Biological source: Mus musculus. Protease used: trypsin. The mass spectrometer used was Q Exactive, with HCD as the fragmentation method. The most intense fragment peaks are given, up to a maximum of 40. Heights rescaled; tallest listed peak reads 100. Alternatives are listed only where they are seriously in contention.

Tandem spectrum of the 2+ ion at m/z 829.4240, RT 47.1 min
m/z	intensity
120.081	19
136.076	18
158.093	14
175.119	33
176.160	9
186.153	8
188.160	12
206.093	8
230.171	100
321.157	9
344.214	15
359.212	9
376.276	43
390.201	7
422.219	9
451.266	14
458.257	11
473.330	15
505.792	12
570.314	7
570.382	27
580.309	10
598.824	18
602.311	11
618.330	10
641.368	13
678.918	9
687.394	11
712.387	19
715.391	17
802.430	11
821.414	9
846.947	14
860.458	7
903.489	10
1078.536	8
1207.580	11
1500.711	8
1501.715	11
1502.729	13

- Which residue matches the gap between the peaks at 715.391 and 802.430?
  Gap: 87.039 | Match: serine (S) | Residue mass: 87.032

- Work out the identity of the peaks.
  {"y1 +R": 175.119, "y3 +LY": 451.266, "y4 +E": 580.309, "b1 +[+229.1629]-N": 344.214, "b2 +N": 458.257, "b4 +SG": 602.311, "b5 +L": 715.391, "b6 +S": 802.430, "b8 +FE": 1078.536, "b9 +E": 1207.580, "y1-NH3": 158.093, "y2-NH3": 321.157, "imm. F": 120.081, "imm. Y": 136.076, "whole tag": 230.171}

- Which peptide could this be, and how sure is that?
  [+229.1629]-NNSGLSFEELYR
Conf.: 99%

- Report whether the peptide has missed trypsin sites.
  No missed sites.

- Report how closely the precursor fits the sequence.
  By calculation the m/z is 829.4228, which means an error of +1.5 ppm.

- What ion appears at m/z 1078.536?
  The ion observed at m/z 1078.536 is b8. It represents the first 8 residues (NNSGLSFE), charge 1+.